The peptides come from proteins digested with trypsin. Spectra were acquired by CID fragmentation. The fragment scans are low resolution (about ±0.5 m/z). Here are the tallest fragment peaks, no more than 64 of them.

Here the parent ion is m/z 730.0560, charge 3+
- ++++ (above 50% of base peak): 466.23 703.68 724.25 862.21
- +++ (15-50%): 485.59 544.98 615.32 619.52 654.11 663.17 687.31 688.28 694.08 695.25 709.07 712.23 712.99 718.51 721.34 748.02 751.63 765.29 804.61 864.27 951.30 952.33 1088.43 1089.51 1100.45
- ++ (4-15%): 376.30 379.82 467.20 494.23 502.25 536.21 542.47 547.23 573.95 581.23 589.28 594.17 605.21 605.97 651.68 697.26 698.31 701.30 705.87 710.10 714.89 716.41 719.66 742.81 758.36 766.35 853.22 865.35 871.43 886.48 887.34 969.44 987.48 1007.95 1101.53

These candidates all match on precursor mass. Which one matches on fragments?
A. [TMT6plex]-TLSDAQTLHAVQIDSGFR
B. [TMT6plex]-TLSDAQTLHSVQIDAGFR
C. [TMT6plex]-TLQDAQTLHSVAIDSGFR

Candidate C. The b and y ion matches total 7 for A, 1 for B and 22 for C.

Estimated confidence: 0.99
What each peak is:
* 466.23 = y(4)
* 581.23 = y(5)
* 694.08 = y(6)
* 765.29 = y(7)
* 864.27 = y(8)
* 951.30 = y(9)
* 1088.43 = y(10)
* 544.98 = y(10)(2+)
* 651.68 = y(12)(2+)
* 751.63 = y(14)(2+)
* 687.31 = b(4)
* 758.36 = b(5)
* 886.48 = b(6)
* 987.48 = b(7)
* 1100.45 = b(8)
* 619.52 = b(9)(2+)
* 663.17 = b(10)(2+)
* 712.23 = b(11)(2+)
* 748.02 = b(12)(2+)
* 804.61 = b(13)(2+)
* 862.21 = b(14)(2+)
* 969.44 = b(7)-H2O
* 724.25 = parent-H2O(3+)
* 467.20 = y(4) isotope
* 688.28 = b(4) isotope
* 766.35 = y(7) isotope
* 865.35 = y(8) isotope
* 952.33 = y(9) isotope
* 1101.53 = b(8) isotope